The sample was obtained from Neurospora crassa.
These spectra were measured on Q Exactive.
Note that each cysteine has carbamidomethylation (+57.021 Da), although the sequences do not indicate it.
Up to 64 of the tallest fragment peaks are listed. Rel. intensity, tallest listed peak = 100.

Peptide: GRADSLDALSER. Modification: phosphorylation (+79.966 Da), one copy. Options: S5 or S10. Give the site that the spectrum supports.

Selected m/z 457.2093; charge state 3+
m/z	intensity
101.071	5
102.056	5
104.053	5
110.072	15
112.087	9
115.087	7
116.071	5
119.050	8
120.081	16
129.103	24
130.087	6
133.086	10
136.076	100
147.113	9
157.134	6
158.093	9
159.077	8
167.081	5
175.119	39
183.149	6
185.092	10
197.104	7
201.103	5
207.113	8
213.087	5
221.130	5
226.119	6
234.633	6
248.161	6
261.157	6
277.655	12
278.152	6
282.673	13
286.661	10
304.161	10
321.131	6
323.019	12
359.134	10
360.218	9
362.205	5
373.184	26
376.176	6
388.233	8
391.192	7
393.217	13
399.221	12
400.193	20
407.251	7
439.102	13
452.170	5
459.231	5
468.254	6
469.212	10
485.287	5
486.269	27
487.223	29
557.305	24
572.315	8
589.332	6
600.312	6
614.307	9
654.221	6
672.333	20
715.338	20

Assigned site S10: GRADSLDALS[Phospho]ER. There is a fit between b5 at 487.223, b6 at 600.312 and b7 at 715.338 and S10, and none between b5 at 487.223, b6 at 600.312 and b7 at 715.338 and S5.

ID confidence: secure, 99%
Fragment ions:
- 102.06: Imm-E
- 112.09: Imm-R-NH3
- 158.09: y1-NH3
- 175.12: y1
- 197.10: b2-NH3
- 304.16: y2
- 373.18: y3-H3PO4
- 393.22: y7-H3PO4^2
- 400.19: b4
- 459.23: a5
- 469.21: b5-H2O
- 486.27: y4-H3PO4
- 487.22: b5
- 557.31: y5-H3PO4
- 572.32: a6
- 600.31: b6
- 672.33: y6-H3PO4
- 715.34: b7